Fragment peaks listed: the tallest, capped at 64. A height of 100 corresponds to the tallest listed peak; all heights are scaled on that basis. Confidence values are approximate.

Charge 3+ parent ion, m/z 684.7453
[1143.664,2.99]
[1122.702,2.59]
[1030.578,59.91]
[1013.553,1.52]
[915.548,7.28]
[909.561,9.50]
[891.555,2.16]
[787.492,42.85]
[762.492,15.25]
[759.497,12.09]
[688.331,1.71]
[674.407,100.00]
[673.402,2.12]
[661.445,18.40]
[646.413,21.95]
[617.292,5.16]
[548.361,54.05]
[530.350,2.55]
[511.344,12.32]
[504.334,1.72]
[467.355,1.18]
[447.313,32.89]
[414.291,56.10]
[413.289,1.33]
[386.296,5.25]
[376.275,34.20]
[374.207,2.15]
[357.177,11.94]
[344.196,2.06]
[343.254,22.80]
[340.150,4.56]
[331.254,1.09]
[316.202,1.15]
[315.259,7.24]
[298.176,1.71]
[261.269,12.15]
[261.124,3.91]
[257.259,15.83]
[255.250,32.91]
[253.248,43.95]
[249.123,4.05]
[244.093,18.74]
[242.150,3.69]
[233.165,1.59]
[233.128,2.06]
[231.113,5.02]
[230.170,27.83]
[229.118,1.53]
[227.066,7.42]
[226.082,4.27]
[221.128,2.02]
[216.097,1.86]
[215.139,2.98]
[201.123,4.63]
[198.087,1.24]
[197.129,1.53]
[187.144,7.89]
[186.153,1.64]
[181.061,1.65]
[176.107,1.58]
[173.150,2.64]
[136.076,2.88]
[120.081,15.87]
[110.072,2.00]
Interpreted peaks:
376.275 → y1 +K[TMT6plex]
447.313 → y2 +A
548.361 → y3 +T
661.445 → y4 +I
762.492 → y5 +T
909.561 → y6 +F
343.254 → b1 +[TMT6plex]-L
414.291 → b2 +A
511.344 → b3 +P
674.407 → b4 +Y
787.492 → b5 +I
915.548 → b6 +Q
1030.578 → b7 +D
1143.664 → b8 +I
530.350 → y3-H2O
891.555 → y6-H2O
1013.553 → b7-NH3
315.259 → a1
386.296 → a2
646.413 → a4
759.497 → a5
187.144 → internal TI-CO
197.129 → internal TI-H2O
201.123 → internal DI-CO
215.139 → internal TI
216.097 → internal QD-CO
221.128 → internal FT-CO
229.118 → internal DI
231.113 → internal FT-H2O
233.128 → internal PY-CO
242.150 → internal IQ
244.093 → internal QD
249.123 → internal FT
261.124 → internal PY
357.177 → internal IQD
374.207 → internal PYI
617.292 → internal PYIQD
120.081 → F immonium
136.076 → Y immonium
230.170 → whole tag
Candidates, best first: {"[TMT6plex]-LAPYIQDIFTITAK[TMT6plex]": "secure"}
Mods: a TMT 6/10/11-plex tag on the N-terminus and a TMT 6/10/11-plex tag on K14
Molecular formula: C92[13C]8H160N18[15N]2O25
Precursor mass error: +3.3 ppm
Intensity explained: 81%
Backbone bonds with an ion: 13 of 13
Protein: Importin subunit beta-1 (KIW84_070679, A0A9D4ZUS0)
Position in protein: 254-267
Species: Pisum sativum
Measured neutral mass: 2051.214 Da
Order not fixed by the main ion series: none

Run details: The sample was taken from Lathyrus oleraceus subsp. oleraceus. Proteins were proteolysed with trypsin. Mass spectrometer: Q Exactive.